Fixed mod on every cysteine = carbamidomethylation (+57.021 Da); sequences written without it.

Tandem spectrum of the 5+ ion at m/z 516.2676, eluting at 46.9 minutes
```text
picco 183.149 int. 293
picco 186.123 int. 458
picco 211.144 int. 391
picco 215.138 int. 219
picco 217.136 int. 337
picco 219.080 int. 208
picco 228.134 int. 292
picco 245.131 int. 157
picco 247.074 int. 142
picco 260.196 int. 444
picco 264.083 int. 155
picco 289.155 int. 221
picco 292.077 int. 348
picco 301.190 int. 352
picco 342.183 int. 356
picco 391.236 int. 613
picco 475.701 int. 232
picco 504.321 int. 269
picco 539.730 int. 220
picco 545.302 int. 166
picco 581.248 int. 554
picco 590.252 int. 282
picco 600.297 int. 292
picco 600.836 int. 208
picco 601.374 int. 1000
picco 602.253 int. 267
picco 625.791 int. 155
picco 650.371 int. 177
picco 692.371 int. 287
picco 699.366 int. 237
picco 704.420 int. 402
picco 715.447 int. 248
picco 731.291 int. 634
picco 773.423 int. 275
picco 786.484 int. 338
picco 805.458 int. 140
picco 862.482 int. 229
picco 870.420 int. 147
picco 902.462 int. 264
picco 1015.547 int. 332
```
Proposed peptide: MCGVDHIHAGTVVGKLEGDPLMIK
Conf.: high
Alternatives: none
PTMs: only the fixed ones
Mass error: +4.0 ppm
Explained intensity: 66%
Bond coverage: 13 of 23
Protein: Ribulose bisphosphate carboxylase large chain (rbcL, Q9TK52)
Organism: Phaeodactylum tricornutum
Matched peaks: 601.374 (y5+); 391.236 (y3+); 581.248 (b11-H2O++); 186.123 (internal-GK); 260.196 (y2+); 211.144 (internal-PL); 342.183 (internal-PLM); 301.190 (y5++); 292.077 (b2+); 217.136 (internal-LM-CO); 1015.547 (y9+); 183.149 (internal-PL-CO); 590.252 (b11++); 773.423 (y7+); 504.321 (y4+); 902.462 (y8+); 699.366 (y6-NH3+); 475.701 (b8++); 539.730 (b10++); 600.836 (y11++); 650.371 (y12++); 245.131 (internal-LM); 264.083 (a2+); 805.458 (y16-H2O++)

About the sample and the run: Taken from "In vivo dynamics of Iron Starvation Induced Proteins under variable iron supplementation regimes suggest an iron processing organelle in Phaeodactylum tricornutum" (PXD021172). In terms of species, the sample is from Phaeodactylum tricornutum. Cells grown in Mf medium, then 3 days iron-deficient ± 1 µM Ga(III)-DFCH; sonication with digitonin, acetone precipitation, trypsin digestion, ZipTip desalting; nanoLC C18 50 cm, 2 h gradient, Q Exactive Plus, HCD Top20 DDA. Experimental condition: material: cells. Cleavage enzyme: trypsin. The data come from Q Exactive Plus.